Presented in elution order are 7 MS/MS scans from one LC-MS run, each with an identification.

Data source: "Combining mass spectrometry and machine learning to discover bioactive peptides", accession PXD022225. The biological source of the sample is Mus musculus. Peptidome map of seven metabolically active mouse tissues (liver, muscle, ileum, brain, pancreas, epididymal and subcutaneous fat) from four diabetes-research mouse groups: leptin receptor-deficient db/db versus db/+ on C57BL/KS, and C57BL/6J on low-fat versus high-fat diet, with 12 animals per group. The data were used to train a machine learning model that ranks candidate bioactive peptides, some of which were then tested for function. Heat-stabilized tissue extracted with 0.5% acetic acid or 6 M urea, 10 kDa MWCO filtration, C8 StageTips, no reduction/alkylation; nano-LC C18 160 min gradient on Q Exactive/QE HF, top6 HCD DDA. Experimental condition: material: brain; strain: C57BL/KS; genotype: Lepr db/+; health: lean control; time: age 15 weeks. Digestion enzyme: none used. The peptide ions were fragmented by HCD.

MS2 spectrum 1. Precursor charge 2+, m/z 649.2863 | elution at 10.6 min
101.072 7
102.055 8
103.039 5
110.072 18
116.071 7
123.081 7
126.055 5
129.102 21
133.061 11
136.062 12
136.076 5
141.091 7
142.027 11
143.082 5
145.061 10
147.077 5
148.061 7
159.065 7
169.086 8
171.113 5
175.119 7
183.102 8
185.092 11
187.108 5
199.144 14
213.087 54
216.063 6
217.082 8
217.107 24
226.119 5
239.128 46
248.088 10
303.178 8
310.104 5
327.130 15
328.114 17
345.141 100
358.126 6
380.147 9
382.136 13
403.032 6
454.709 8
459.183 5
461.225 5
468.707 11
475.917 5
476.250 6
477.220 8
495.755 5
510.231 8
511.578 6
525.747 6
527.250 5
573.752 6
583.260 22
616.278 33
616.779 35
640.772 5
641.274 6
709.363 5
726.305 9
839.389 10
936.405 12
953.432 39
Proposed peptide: DEHKTDLNPDN
Match confidence: high
Share of listed intensity explained: 51%
Cleavages seen: 8 of 10
From protein: Creatine kinase B-type (Ckb, Q04447)
Order not fixed by the main ion series: D1-E2, T5-D6
Fragment assignments:
101.072 7 n/a
102.055 8 Imm-E
103.039 5 n/a
110.072 18 Imm-H
116.071 7 n/a
123.081 7 n/a
126.055 5 n/a
129.102 21 n/a
133.061 11 y1
136.062 12 n/a
136.076 5 n/a
141.091 7 n/a
142.027 11 n/a
143.082 5 n/a
145.061 10 n/a
147.077 5 n/a
148.061 7 n/a
159.065 7 n/a
169.086 8 n/a
171.113 5 n/a
175.119 7 n/a
183.102 8 n/a
185.092 11 internal PD-CO
187.108 5 n/a
199.144 14 n/a
213.087 54 internal PD
216.063 6 n/a
217.082 8 a2
217.107 24 n/a
226.119 5 n/a
239.128 46 n/a
248.088 10 y2
303.178 8 n/a
310.104 5 n/a
327.130 15 y3-H2O
328.114 17 y3-NH3
345.141 100 y3
358.126 6 n/a
380.147 9 n/a
382.136 13 b3
403.032 6 n/a
454.709 8 n/a
459.183 5 y4
461.225 5 n/a
468.707 11 b8-NH3++
475.917 5 n/a
476.250 6 n/a
477.220 8 b8++
495.755 5 n/a
510.231 8 b4
511.578 6 n/a
525.747 6 b9++
527.250 5 y9++
573.752 6 n/a
583.260 22 b10++
616.278 33 n/a
616.779 35 n/a
640.772 5 prec-NH3++
641.274 6 prec-NH3++ isotope
709.363 5 n/a
726.305 9 b6
839.389 10 b7
936.405 12 b8-NH3
953.432 39 b8

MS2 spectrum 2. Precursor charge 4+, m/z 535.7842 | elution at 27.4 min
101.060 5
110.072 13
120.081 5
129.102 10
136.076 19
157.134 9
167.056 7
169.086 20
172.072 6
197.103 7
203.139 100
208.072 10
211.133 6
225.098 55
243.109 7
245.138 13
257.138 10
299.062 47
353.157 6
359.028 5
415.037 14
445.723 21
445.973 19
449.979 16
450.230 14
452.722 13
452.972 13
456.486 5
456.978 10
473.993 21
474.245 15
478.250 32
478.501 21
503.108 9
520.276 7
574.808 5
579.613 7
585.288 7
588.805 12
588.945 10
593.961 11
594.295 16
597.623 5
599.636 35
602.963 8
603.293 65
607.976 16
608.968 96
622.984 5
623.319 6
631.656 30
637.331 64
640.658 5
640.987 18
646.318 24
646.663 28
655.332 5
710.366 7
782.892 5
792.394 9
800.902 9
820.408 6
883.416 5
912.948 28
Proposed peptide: SHQKRAPSFHDKYGNAILA
Match confidence: high
Share of listed intensity explained: 43%
Cleavages seen: 11 of 18
From protein: Cytochrome c oxidase subunit 7B, mitochondrial (Cox7b, P56393)
Order not fixed by the main ion series: S1-H2, K4-A6, P7-F9, Y13-G14, L18-A19
Fragment assignments:
101.060 5 n/a
110.072 13 Imm-H
120.081 5 Imm-F
129.102 10 n/a
136.076 19 Imm-Y
157.134 9 n/a
167.056 7 n/a
169.086 20 n/a
172.072 6 internal GN
197.103 7 a2
203.139 100 y2
208.072 10 n/a
211.133 6 n/a
225.098 55 b2
243.109 7 internal GNA
245.138 13 n/a
257.138 10 n/a
299.062 47 n/a
353.157 6 b3
359.028 5 n/a
415.037 14 n/a
445.723 21 n/a
445.973 19 n/a
449.979 16 n/a
450.230 14 n/a
452.722 13 n/a
452.972 13 n/a
456.486 5 n/a
456.978 10 n/a
473.993 21 n/a
474.245 15 y9-NH3++
478.250 32 y13+++
478.501 21 n/a
503.108 9 n/a
520.276 7 b9++
574.808 5 n/a
579.613 7 n/a
585.288 7 b15+++
588.805 12 b10++
588.945 10 n/a
593.961 11 n/a
594.295 16 n/a
597.623 5 n/a
599.636 35 n/a
602.963 8 n/a
603.293 65 n/a
607.976 16 n/a
608.968 96 b16+++
622.984 5 n/a
623.319 6 n/a
631.656 30 n/a
637.331 64 n/a
640.658 5 n/a
640.987 18 n/a
646.318 24 b11++
646.663 28 b17+++
655.332 5 n/a
710.366 7 b12++
782.892 5 b13-H2O++
792.394 9 n/a
800.902 9 n/a
820.408 6 b14++
883.416 5 n/a
912.948 28 b16++

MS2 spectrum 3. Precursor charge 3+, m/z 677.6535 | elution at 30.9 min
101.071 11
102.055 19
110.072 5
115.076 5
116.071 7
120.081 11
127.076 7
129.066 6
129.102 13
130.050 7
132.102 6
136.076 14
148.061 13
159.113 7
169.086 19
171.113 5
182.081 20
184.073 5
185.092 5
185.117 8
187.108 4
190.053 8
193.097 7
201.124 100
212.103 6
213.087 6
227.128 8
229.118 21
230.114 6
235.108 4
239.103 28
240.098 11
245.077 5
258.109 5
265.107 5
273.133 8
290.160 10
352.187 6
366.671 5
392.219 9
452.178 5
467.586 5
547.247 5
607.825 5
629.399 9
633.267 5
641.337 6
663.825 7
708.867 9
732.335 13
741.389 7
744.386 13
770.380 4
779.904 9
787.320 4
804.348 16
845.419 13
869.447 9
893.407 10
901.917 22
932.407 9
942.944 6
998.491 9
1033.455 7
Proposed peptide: DLGGRELQETQQERENE
Match confidence: high
Share of listed intensity explained: 41%
Cleavages seen: 8 of 16
From protein: Neurosecretory protein VGF (Vgf, Q0VGU4)
Order not fixed by the main ion series: D1-L2, G3-L7, Q12-E13, R14-N16
Fragment assignments:
101.071 11 Imm-Q
102.055 19 Imm-E
110.072 5 n/a
115.076 5 n/a
116.071 7 n/a
120.081 11 n/a
127.076 7 n/a
129.066 6 n/a
129.102 13 n/a
130.050 7 y1-H2O
132.102 6 n/a
136.076 14 n/a
148.061 13 y1
159.113 7 n/a
169.086 19 n/a
171.113 5 n/a
182.081 20 n/a
184.073 5 n/a
185.092 5 n/a
185.117 8 n/a
187.108 4 n/a
190.053 8 n/a
193.097 7 n/a
201.124 100 a2
212.103 6 n/a
213.087 6 n/a
227.128 8 n/a
229.118 21 b2
230.114 6 n/a
235.108 4 n/a
239.103 28 n/a
240.098 11 n/a
245.077 5 y2-NH3
258.109 5 n/a
265.107 5 n/a
273.133 8 n/a
290.160 10 n/a
352.187 6 n/a
366.671 5 n/a
392.219 9 n/a
452.178 5 n/a
467.586 5 n/a
547.247 5 y4
607.825 5 n/a
629.399 9 n/a
633.267 5 n/a
641.337 6 n/a
663.825 7 n/a
708.867 9 n/a
732.335 13 n/a
741.389 7 b7
744.386 13 n/a
770.380 4 n/a
779.904 9 n/a
787.320 4 y6-NH3
804.348 16 y6
845.419 13 n/a
869.447 9 b8
893.407 10 y15-NH3++
901.917 22 y15++
932.407 9 y7
942.944 6 n/a
998.491 9 b9
1033.455 7 y8

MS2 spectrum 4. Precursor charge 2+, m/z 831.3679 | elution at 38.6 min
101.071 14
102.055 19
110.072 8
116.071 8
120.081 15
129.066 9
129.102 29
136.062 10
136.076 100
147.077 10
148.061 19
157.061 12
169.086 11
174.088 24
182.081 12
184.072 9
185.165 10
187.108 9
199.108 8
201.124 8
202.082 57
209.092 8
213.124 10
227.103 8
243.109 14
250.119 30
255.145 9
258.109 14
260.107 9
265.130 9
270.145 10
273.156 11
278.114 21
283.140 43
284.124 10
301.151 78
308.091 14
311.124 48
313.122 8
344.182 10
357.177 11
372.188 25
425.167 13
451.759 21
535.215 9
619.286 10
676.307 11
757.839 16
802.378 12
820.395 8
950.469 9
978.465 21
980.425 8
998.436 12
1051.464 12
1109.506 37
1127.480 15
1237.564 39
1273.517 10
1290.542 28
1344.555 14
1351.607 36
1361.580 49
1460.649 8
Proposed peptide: NSVAYERSAMQNYE
Match confidence: high
Share of listed intensity explained: 75%
Cleavages seen: 11 of 13
From protein: Protachykinin-1 (Tac1, P41539)
Order not fixed by the main ion series: N1-S2, S8-A9
Fragment assignments:
101.071 14 Imm-Q
102.055 19 Imm-E
110.072 8 n/a
116.071 8 n/a
120.081 15 n/a
129.066 9 n/a
129.102 29 n/a
136.062 10 n/a
136.076 100 Imm-Y
147.077 10 n/a
148.061 19 y1
157.061 12 n/a
169.086 11 n/a
174.088 24 a2
182.081 12 n/a
184.072 9 b2-H2O
185.165 10 n/a
187.108 9 internal SV
199.108 8 n/a
201.124 8 n/a
202.082 57 b2
209.092 8 n/a
213.124 10 n/a
227.103 8 n/a
243.109 14 internal QN
250.119 30 internal NY-CO
255.145 9 n/a
258.109 14 n/a
260.107 9 internal MQ
265.130 9 n/a
270.145 10 n/a
273.156 11 a3
278.114 21 internal NY
283.140 43 b3-H2O
284.124 10 b3-NH3
301.151 78 b3
308.091 14 n/a
311.124 48 y2
313.122 8 n/a
344.182 10 n/a
357.177 11 n/a
372.188 25 b4
425.167 13 y3
451.759 21 n/a
535.215 9 y4-H2O
619.286 10 b11++
676.307 11 b12++
757.839 16 b13++
802.378 12 b7-H2O
820.395 8 b7
950.469 9 a9
978.465 21 b9
980.425 8 y8-H2O
998.436 12 y8
1051.464 12 n/a
1109.506 37 b10
1127.480 15 y9
1237.564 39 b11
1273.517 10 y10-NH3
1290.542 28 y10
1344.555 14 y11-NH3
1351.607 36 b12
1361.580 49 y11
1460.649 8 y12

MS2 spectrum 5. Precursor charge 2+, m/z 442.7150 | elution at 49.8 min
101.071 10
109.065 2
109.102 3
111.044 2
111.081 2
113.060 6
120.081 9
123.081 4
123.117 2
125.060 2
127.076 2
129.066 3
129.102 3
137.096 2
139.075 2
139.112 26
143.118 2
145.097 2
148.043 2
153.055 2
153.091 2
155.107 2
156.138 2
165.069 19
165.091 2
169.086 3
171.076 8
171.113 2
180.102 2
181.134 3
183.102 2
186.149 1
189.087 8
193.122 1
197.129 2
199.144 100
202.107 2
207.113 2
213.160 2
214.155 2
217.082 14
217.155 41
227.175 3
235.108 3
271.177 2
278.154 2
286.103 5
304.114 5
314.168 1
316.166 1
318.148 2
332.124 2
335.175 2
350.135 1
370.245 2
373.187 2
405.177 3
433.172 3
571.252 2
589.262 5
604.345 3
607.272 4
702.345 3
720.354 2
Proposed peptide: TDSFVGLM(+15.99)-(-0.98)
Match confidence: high
Share of listed intensity explained: 28%
Cleavages seen: 5 of 7
From protein: Protachykinin-1 (Tac1, P41539)
Order not fixed by the main ion series: T1-D2, F4-V5
Fragment assignments:
101.071 10 y1-CH4SO
109.065 2 n/a
109.102 3 n/a
111.044 2 n/a
111.081 2 n/a
113.060 6 n/a
120.081 9 Imm-F
123.081 4 n/a
123.117 2 n/a
125.060 2 n/a
127.076 2 n/a
129.066 3 n/a
129.102 3 n/a
137.096 2 n/a
139.075 2 n/a
139.112 26 n/a
143.118 2 n/a
145.097 2 n/a
148.043 2 n/a
153.055 2 n/a
153.091 2 n/a
155.107 2 n/a
156.138 2 n/a
165.069 19 y1
165.091 2 n/a
169.086 3 n/a
171.076 8 n/a
171.113 2 n/a
180.102 2 n/a
181.134 3 n/a
183.102 2 n/a
186.149 1 n/a
189.087 8 a2
193.122 1 n/a
197.129 2 n/a
199.144 100 n/a
202.107 2 n/a
207.113 2 n/a
213.160 2 n/a
214.155 2 y2-CH4SO
217.082 14 b2
217.155 41 n/a
227.175 3 n/a
235.108 3 n/a
271.177 2 y3-CH4SO
278.154 2 y2
286.103 5 b3-H2O
304.114 5 b3
314.168 1 n/a
316.166 1 n/a
318.148 2 n/a
332.124 2 internal DSF-H2O
335.175 2 y3
350.135 1 internal DSF
370.245 2 y4-CH4SO
373.187 2 n/a
405.177 3 n/a
433.172 3 b4-H2O
571.252 2 n/a
589.262 5 b6-H2O
604.345 3 y6-CH4SO
607.272 4 b6
702.345 3 b7-H2O
720.354 2 b7

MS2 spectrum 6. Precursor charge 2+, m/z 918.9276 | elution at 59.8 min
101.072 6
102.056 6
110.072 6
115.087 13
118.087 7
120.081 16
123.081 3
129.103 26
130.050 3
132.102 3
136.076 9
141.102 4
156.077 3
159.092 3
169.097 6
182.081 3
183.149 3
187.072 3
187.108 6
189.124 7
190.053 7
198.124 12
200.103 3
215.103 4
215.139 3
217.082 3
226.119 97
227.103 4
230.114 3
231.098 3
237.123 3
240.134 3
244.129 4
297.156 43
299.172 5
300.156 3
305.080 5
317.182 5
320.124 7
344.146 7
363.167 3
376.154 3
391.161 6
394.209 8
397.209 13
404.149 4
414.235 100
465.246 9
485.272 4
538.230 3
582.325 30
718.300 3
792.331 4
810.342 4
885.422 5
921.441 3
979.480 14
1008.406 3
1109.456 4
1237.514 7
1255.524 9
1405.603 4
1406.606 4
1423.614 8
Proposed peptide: FGDAFGSGASETQPAPQAV
Match confidence: high
Share of listed intensity explained: 75%
Cleavages seen: 10 of 18
From protein: Clathrin coat assembly protein AP180 (Snap91, Q61548)
Order not fixed by the main ion series: F1-D3, G6-A9, S10-Q13
Fragment assignments:
101.072 6 Imm-Q
102.056 6 Imm-E
110.072 6 n/a
115.087 13 n/a
118.087 7 y1
120.081 16 Imm-F
123.081 3 n/a
129.103 26 n/a
130.050 3 n/a
132.102 3 n/a
136.076 9 n/a
141.102 4 internal PA-CO
156.077 3 n/a
159.092 3 n/a
169.097 6 internal PA
182.081 3 n/a
183.149 3 n/a
187.072 3 internal DA
187.108 6 n/a
189.124 7 y2
190.053 7 n/a
198.124 12 internal QP-CO
200.103 3 internal QA
215.103 4 n/a
215.139 3 n/a
217.082 3 internal SE
226.119 97 internal QP
227.103 4 n/a
230.114 3 internal TQ
231.098 3 internal ET
237.123 3 n/a
240.134 3 n/a
244.129 4 n/a
297.156 43 internal QPA
299.172 5 y3-H2O
300.156 3 y3-NH3
305.080 5 n/a
317.182 5 y3
320.124 7 b3
344.146 7 n/a
363.167 3 a4
376.154 3 n/a
391.161 6 b4
394.209 8 internal QPAP
397.209 13 y4-NH3
404.149 4 n/a
414.235 100 y4
465.246 9 internal PAPQA
485.272 4 y5
538.230 3 b5
582.325 30 y6
718.300 3 n/a
792.331 4 b9-H2O
810.342 4 b9
885.422 5 n/a
921.441 3 n/a
979.480 14 n/a
1008.406 3 b11-H2O
1109.456 4 b12-H2O
1237.514 7 b13-H2O
1255.524 9 b13
1405.603 4 b15-H2O
1406.606 4 b15-H2O isotope
1423.614 8 b15

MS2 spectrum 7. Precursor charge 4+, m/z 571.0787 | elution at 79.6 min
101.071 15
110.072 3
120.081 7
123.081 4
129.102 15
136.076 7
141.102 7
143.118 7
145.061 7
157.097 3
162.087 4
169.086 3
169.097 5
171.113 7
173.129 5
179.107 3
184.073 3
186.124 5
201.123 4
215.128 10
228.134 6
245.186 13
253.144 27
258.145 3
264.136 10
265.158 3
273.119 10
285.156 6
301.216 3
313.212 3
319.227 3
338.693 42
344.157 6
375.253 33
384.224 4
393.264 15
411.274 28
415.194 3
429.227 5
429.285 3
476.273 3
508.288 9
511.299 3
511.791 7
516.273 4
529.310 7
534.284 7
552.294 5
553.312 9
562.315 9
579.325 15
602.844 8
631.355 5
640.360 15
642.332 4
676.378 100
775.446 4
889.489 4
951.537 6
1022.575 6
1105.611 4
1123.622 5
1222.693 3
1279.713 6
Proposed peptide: SGQAAARPLVATVGLNVPASVRF
Match confidence: high
Share of listed intensity explained: 65%
Cleavages seen: 15 of 22
From protein: Cytochrome b-c1 complex subunit Rieske, mitochondrial (Uqcrfs1, Q9CR68)
Order not fixed by the main ion series: S1-G2, A6-R7, P8-V10, S20-F23
Fragment assignments:
101.071 15 Imm-Q
110.072 3 n/a
120.081 7 Imm-F
123.081 4 n/a
129.102 15 internal VG-CO
136.076 7 n/a
141.102 7 internal PA-CO
143.118 7 internal VA-CO
145.061 7 b2
157.097 3 internal VG
162.087 4 n/a
169.086 3 n/a
169.097 5 internal PA
171.113 7 internal VA
173.129 5 internal TV-CO
179.107 3 n/a
184.073 3 n/a
186.124 5 n/a
201.123 4 internal TV
215.128 10 n/a
228.134 6 internal LN
245.186 13 n/a
253.144 27 n/a
258.145 3 internal TVG
264.136 10 n/a
265.158 3 n/a
273.119 10 b3
285.156 6 internal GLN
301.216 3 n/a
313.212 3 n/a
319.227 3 n/a
338.693 42 y6++
344.157 6 b4
375.253 33 n/a
384.224 4 internal VGLN
393.264 15 n/a
411.274 28 n/a
415.194 3 b5
429.227 5 n/a
429.285 3 n/a
476.273 3 b10++
508.288 9 y4
511.299 3 internal PASVR
511.791 7 b11++
516.273 4 n/a
529.310 7 n/a
534.284 7 n/a
552.294 5 n/a
553.312 9 b12-H2O++
562.315 9 b12++
579.325 15 y5
602.844 8 b13-H2O++
631.355 5 b14-H2O++
640.360 15 b14++
642.332 4 b7
676.378 100 y6
775.446 4 y7
889.489 4 y8
951.537 6 b10
1022.575 6 b11
1105.611 4 b12-H2O
1123.622 5 b12
1222.693 3 b13
1279.713 6 b14